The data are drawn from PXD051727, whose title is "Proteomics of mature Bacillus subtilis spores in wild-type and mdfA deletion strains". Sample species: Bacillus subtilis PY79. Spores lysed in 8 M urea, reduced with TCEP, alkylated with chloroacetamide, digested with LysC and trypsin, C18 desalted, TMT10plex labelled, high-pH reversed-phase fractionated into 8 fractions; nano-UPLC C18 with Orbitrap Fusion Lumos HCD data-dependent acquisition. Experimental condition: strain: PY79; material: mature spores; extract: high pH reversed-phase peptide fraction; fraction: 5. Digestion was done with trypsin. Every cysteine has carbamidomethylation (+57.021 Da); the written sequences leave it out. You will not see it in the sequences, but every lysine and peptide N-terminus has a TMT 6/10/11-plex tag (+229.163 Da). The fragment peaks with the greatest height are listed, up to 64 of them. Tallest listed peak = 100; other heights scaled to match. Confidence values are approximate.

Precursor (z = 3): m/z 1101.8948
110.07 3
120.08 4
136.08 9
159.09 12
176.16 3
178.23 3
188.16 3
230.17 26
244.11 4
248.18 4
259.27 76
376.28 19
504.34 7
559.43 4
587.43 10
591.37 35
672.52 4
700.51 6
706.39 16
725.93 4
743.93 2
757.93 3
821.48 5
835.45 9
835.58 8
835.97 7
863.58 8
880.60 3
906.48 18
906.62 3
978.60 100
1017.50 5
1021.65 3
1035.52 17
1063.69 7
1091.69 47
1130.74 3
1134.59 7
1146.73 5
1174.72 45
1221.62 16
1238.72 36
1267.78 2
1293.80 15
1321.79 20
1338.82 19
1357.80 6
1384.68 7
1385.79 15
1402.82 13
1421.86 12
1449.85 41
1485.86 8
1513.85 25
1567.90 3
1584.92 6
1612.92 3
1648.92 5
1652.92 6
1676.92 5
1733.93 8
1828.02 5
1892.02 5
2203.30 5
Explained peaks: 376.28 y1 +K; 504.34 y2 +Q; 591.37 y3 +S; 706.39 y4 +D; 906.48 y6 +AE; 1035.52 y7 +E; 1134.59 y8 +V; 1221.62 y9 +S; 1384.68 y10 +Y; 587.43 b1 +K; 700.51 b2 +L; 863.58 b3 +Y; 978.60 b4 +D; 1091.69 b5 +L; 1238.72 b6 +M[Oxidation]; 1385.79 b7 +F; 1513.85 b8 +Q; 1676.92 b9 +Y; 1733.93 b10 +G; 1017.50 y7-H2O; 1174.72 b6-CH4SO; 1321.79 b7-CH4SO; 1449.85 b8-CH4SO; 1612.92 b9-CH4SO; 559.43 a1; 672.52 a2; 835.58 a3; 1063.69 a5; 1357.80 a7; 1485.86 a8; 1648.92 a9; 244.11 internal GW; 120.08 immonium F; 136.08 immonium Y; 159.09 immonium W; 230.17 intact tag
Top candidate: KLYDLM[Oxidation]FQYGWYSVEAEDSQK, 0.99
Modified residues: oxidation on M6 | Monoisotopic mass: 3302.6778 Da | Precursor mass error: -4.6 ppm | Intensity explained: 73% | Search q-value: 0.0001 | Source protein: Uncharacterized protein YusN (yusN, O32180) | Neutral mass: 3302.663 Da | Residues the ladder does not order: A16-E17